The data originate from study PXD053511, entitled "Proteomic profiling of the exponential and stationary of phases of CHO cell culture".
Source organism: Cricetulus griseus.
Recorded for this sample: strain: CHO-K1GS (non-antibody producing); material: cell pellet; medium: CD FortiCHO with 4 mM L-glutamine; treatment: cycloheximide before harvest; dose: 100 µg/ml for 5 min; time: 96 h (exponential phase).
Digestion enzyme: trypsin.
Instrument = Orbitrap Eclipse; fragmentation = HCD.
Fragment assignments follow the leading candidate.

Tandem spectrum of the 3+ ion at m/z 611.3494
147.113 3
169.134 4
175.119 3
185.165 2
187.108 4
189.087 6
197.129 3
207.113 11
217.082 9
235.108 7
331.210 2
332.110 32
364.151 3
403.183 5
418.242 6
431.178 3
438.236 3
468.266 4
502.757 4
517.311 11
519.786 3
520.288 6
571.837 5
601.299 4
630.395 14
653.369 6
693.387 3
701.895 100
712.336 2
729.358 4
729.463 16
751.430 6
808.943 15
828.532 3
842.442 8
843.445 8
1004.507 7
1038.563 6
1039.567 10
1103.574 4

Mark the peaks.
y1	175.119
y3	331.210
y4	418.242
y5	517.311
y6	630.395
y7	729.463
y8	828.532
b2	235.108
b8^2	438.236
b9	1004.507
b9^2	502.757
b10	1103.574
a2	207.113

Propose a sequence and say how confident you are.
YASKPTLNEVVIVSGVR (99%)

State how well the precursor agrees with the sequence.
The calculated m/z comes out at 611.3474, for an error of +3.3 ppm.

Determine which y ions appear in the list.
y1, y3, y4, y5, y6, y7 and y8.

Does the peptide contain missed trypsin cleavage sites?
It has none.